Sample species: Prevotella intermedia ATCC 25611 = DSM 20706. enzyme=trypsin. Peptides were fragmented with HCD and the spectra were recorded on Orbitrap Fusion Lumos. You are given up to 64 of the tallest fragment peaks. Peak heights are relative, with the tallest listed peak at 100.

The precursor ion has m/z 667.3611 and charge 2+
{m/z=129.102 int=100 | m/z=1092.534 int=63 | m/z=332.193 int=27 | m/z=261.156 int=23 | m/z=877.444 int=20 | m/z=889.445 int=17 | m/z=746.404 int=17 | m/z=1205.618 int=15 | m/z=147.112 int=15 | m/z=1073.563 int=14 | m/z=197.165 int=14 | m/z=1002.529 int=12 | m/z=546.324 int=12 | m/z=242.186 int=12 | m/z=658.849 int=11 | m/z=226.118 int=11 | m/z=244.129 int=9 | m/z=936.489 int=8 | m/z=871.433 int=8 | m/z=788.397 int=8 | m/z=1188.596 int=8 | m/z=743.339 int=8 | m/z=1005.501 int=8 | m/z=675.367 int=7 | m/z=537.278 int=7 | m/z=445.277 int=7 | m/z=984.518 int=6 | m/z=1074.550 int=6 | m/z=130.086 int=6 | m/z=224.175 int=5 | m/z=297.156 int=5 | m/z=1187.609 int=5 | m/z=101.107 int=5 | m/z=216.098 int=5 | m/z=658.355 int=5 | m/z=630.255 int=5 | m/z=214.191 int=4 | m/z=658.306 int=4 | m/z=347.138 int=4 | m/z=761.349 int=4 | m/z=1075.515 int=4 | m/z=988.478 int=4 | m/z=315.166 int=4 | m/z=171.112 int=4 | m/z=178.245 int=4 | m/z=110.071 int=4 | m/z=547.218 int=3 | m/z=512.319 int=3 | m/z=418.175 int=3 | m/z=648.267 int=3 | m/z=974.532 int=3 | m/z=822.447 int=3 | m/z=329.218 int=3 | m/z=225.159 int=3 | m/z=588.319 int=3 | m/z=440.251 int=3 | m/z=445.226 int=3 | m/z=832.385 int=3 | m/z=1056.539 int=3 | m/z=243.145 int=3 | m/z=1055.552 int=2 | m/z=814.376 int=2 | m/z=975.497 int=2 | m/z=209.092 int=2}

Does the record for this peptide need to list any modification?
No, there is none to report.

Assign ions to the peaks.
101.107 = a1 | 129.102 = y1-H2O | 130.086 = y1-NH3 | 147.112 = y1 | 214.191 = a2 | 216.098 = SQ internal | 224.175 = b2-H2O | 225.159 = b2-NH3 | 242.186 = b2 | 243.145 = y2-H2O | 244.129 = y2-NH3 | 261.156 = y2 | 315.166 = y3-NH3 | 329.218 = b3 | 332.193 = y3 | 347.138 = SQM internal | 418.175 = SQMA internal | 440.251 = b4-NH3 | 445.226 = b8^2 | 445.277 = y4 | 546.324 = y5 | 588.319 = b5 | 658.355 = prec-H2O^2 | 658.849 = prec-NH3^2 | 675.367 = y6 | 746.404 = y7 | 788.397 = b7 | 871.433 = b8-H2O | 877.444 = y8 | 889.445 = b8 | 974.532 = a9 | 984.518 = b9-H2O | 988.478 = y9-NH3 | 1002.529 = b9 | 1005.501 = y9 | 1055.552 = b10-H2O | 1056.539 = b10-NH3 | 1073.563 = b10 | 1075.515 = y10-NH3 | 1092.534 = y10 | 1187.609 = b11 | 1188.596 = y11-NH3 | 1205.618 = y11

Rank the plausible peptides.
* KISQMAETIANK (99%)